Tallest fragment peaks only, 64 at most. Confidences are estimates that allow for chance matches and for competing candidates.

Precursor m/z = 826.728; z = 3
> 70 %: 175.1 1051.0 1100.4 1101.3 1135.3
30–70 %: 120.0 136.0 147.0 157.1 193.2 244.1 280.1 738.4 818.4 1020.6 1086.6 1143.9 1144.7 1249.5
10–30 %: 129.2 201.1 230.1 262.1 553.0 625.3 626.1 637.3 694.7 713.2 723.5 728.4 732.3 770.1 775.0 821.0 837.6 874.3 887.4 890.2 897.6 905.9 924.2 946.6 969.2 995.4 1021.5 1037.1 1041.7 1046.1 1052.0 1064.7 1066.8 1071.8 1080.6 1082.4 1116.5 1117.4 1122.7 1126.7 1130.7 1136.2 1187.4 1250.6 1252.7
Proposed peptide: KDIENQYETQITQIEHEVSSS
Reliability: very high
Other candidates: none
Chemical formula: C104H164N28O42 | Calculated mass: 2477.1558 Da | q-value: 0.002 | Species: Homo sapiens | Precursor neutral mass: 2477.162 Da | Termini: one end was not made by the enzyme | Order not shown by the fragments: K1-D2, I3-Q6, Y7-E8, T9-Q10, I14-V18
Ion assignments: 193.2 -> y_2, 280.1 -> y_3, 887.4 -> y_8, 1116.5 -> y_10, 244.1 -> b_2, 728.4 -> b_6, 1020.6 -> b_8, 1249.5 -> b_10, 625.3 -> b_10²⁺, 732.3 -> b_12²⁺, 1100.4 -> b_18²⁺, 1143.9 -> b_19²⁺, 1187.4 -> b_20²⁺, 262.1 -> y_3-H2O, 723.5 -> b_12-H2O²⁺, 1041.7 -> b_17-H2O²⁺, 821.0 -> prec-H2O³⁺, 136.0 -> imm Y, 1021.5 -> b_8 isotope, 1117.4 -> y_10 isotope, 1250.6 -> b_10 isotope

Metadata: The specimen is from Homo sapiens. Conditions of this sample: material: neuron-derived exosomes from blood plasma; clinical group: Parkinson disease; extract: L1CAM immunocapture, S-trap tryptic digest. Proteolysis: trypsin. Instrument = Orbitrap Fusion; fragmentation = HCD. Fragment m/z values are accurate only to about 0.5.